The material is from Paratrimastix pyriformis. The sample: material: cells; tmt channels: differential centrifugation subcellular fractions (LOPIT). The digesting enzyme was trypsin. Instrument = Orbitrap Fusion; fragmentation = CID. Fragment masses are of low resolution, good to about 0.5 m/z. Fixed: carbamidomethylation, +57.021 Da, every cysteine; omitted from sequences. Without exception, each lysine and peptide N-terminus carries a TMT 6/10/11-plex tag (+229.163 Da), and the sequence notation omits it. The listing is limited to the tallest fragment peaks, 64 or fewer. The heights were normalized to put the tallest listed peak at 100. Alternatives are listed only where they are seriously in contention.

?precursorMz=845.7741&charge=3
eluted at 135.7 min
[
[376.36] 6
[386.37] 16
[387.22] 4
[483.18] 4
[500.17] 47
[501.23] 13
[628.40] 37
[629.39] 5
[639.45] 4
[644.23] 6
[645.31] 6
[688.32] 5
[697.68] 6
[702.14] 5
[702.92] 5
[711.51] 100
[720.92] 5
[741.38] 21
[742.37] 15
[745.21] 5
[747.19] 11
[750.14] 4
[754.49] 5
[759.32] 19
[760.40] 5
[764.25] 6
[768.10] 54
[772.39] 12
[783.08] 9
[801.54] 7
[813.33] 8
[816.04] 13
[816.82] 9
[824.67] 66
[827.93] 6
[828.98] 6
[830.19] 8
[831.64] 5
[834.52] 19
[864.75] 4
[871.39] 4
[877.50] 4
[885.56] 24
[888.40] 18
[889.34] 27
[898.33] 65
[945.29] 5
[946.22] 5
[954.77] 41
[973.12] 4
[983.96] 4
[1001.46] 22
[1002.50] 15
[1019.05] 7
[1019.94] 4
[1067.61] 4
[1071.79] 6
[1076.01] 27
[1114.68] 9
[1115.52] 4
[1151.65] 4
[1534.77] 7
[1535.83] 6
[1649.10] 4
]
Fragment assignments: y3 +PNR 386.37, y4 +N 500.17, y5 +Q 628.40, y6 +L 741.38, y7 +F 888.40, y8 +L 1001.46, y9 +I 1114.68, y10^2+ +Y 639.45, b4 644.23, b5 +Q 772.39, b6 +L 885.56, b11^2+ 711.51, b12 +I 1534.77, b12^2+ 768.10, b13^2+ +L 824.67, b14^2+ +F 898.33, b15^2+ +L 954.77, b17^2+ +QN 1076.01, y4-NH3 483.18, y7-NH3 871.39, b5-H2O 754.49, b12-H2O^2+ or b12-NH3^2+ 759.32, b14-H2O^2+ or b14-NH3^2+ 889.34, y3 M+1 387.22, y4 M+1 501.23, y5 M+1 629.39, y8 M+1 1002.50, y9 M+1 1115.52, b12 M+1 1535.83
Peptide matches: {"GEEVQLSDGNYILFLQNPNR": "99%"}
Molecular formula: C109[13C]4H176N29[15N]O36
Precursor mass error: +1.4 ppm
Protein: Oligoendopeptidase F (PAPYR_8097, A0ABQ8UG04)
Species: Paratrimastix pyriformis
Residues the ladder does not order: G1-V4, S7-N10, P18-R20